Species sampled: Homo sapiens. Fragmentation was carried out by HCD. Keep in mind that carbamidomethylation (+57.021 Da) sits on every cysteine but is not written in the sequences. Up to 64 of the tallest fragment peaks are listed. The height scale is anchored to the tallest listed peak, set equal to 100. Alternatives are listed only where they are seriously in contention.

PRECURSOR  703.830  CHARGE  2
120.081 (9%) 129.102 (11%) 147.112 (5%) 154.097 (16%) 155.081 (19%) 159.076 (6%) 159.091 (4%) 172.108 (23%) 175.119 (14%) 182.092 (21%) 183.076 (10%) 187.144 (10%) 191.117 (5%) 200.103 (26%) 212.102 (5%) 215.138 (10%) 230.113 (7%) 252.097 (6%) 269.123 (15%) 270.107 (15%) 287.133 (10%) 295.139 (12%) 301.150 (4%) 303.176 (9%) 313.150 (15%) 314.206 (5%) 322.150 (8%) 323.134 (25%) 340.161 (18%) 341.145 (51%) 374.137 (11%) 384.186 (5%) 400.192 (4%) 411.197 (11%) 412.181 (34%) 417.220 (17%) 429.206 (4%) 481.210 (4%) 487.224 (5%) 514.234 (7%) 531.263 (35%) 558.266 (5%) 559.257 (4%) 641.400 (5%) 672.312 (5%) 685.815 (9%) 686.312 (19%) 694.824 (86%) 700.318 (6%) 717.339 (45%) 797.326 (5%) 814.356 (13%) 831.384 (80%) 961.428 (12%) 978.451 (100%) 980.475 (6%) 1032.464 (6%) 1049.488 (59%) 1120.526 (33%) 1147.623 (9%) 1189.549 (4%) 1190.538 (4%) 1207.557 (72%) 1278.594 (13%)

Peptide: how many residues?
Number of residues: 12.

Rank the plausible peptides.
QASAAFNWNNQR
Estimated confidence: confident

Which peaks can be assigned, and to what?
978.451	y7+
694.824	precursor-H2O++
831.384	y6+
1207.557	y10+
1049.488	y8+
341.145	b4-NH3+
717.339	y5+
531.263	y4+
412.181	b5-NH3+
1120.526	y9+
200.103	b2+
172.108	a2+
182.092	b2-H2O+
340.161	b4-H2O+
417.220	y3+
269.123	b3-H2O+
270.107	b3-NH3+
175.119	y1+
814.356	y6-NH3+
1278.594	y11+
961.428	y7-NH3+
411.197	b5-H2O+
287.133	b3+
183.076	b2-NH3+
303.176	y2+
120.081	Imm-F
230.113	internal ASA
514.234	y4-NH3+
159.076	internal AS
700.318	y5-NH3+
1032.464	y8-NH3+
672.312	b7-H2O+
558.266	b6-H2O+
212.102	internal ASA-H2O
1190.538	y10-NH3+
301.150	internal ASAA
429.206	b5+
400.192	y3-NH3+
159.091	Imm-W
1189.549	y10-H2O+

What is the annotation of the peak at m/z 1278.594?
Identity of m/z 1278.594: y11+ - the last 11 residues (ASAAFNWNNQR), charge 1+.

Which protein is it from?
C-type lectin domain family 18 member C (CLEC18C, Q8NCF0), residues 412 to 423.

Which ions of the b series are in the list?
b2, b3 and b5.

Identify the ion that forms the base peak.
At m/z 978.451: y7+, corresponding to the last 7 residues (FNWNNQR), charge 1+.